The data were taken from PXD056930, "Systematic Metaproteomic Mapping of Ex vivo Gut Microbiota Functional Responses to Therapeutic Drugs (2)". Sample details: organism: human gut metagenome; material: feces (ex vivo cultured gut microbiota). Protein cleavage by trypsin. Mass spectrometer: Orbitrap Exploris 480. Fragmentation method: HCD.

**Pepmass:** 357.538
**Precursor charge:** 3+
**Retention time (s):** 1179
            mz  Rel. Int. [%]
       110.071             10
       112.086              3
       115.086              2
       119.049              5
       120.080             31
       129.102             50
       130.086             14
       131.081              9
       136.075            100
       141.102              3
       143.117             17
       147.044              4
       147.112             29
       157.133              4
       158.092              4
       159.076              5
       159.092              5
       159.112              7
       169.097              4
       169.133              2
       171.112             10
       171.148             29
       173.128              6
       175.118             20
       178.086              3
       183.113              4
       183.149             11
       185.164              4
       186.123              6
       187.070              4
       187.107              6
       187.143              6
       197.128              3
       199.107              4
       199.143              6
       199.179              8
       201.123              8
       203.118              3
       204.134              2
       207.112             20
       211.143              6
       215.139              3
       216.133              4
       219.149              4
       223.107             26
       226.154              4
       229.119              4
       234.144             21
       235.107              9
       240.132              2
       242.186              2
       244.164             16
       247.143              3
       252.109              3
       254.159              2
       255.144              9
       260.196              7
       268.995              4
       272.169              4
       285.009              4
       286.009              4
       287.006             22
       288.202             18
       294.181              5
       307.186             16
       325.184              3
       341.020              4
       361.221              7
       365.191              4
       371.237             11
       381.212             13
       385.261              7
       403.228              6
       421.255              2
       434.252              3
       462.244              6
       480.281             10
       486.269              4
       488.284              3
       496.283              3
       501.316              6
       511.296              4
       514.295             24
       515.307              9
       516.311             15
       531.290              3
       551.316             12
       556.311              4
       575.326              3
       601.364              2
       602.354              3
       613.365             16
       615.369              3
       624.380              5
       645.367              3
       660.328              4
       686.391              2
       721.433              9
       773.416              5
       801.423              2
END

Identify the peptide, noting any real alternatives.
1. VSYPINHIK | 99%

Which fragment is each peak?
imm Y (136.075); y(1)-H2O (129.102); y(1) (147.112); y(1)-NH3 (130.086); imm H (110.071); y(6) (721.433); a(2) (159.112); y(6)++ (361.221); y(2) (260.196); b(2) (187.107); int. PINH (462.244); y(5) (624.380); y(8)++ (486.269); int. INH (365.191); b(2)-H2O (169.097); y(4) (511.296); int. PIN (325.184); int. PINHI (575.326); y(2)-H2O (242.186)

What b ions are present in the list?
b2.